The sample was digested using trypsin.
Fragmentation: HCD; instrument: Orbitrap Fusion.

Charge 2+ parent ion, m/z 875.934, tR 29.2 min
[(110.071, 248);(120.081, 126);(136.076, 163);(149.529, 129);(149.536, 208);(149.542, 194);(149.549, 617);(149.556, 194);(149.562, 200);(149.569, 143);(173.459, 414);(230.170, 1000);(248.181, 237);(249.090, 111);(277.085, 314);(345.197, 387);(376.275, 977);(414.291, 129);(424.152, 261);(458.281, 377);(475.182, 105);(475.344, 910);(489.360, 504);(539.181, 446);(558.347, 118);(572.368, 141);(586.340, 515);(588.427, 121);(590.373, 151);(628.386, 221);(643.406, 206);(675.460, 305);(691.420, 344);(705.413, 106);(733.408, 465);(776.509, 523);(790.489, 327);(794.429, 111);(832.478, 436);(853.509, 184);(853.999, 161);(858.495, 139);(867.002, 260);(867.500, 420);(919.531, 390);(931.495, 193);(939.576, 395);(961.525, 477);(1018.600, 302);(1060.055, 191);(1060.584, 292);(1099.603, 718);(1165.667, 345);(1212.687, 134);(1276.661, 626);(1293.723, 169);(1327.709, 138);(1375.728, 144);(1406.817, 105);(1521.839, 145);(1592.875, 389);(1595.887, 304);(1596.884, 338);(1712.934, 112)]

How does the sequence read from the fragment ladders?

At charge 2+, a precursor m/z of 875.934 gives a neutral mass of 1749.853 Da.

y ladder, read from the C-terminal end, beginning with water plus a proton (19.018):
y1 376.275: +357.257 = K(+229.16)
y2 489.360: +113.085 = L/I
y3 588.427: +99.067 = V
y4 675.460: +87.033 = S
y5 776.509: +101.049 = T
y6 939.576: +163.067 = Y
y7 1099.603: +160.027 = C(+57.02)
y8 1212.687: +113.084 = L/I
y9 1327.709: +115.022 = D
How far from the last y ion to MH+? 423.15 = a gap that this step does not resolve

From the N-terminus, the b series, with one proton (1.007) as its origin:
b2 277.085: +276.078 = tentatively E + M(+15.99), order unknown
b3 424.152: +147.067 = F
b4 539.181: +115.029 = D

Combined: [276.078 Da]FDLC(cam)YTSVLK(tmt). These steps give only the mass of each gap. Any L could be I.

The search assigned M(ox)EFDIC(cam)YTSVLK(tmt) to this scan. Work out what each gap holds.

The gap of 276.078 is M(ox)E, calculated 276.078.
The whole peptide comes to 1749.852 Da, against 1749.853 measured.

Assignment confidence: 0.99
Assigned peaks:
120.081	immonium F
136.076	immonium Y
230.170	whole tag
249.090	a2
277.085	b2
376.275	y1
424.152	b3
475.182	b4-CH4SO
489.360	y2
539.181	b4
588.427	y3
675.460	y4
776.509	y5
939.576	y6
1099.603	y7
1212.687	y8
1327.709	y9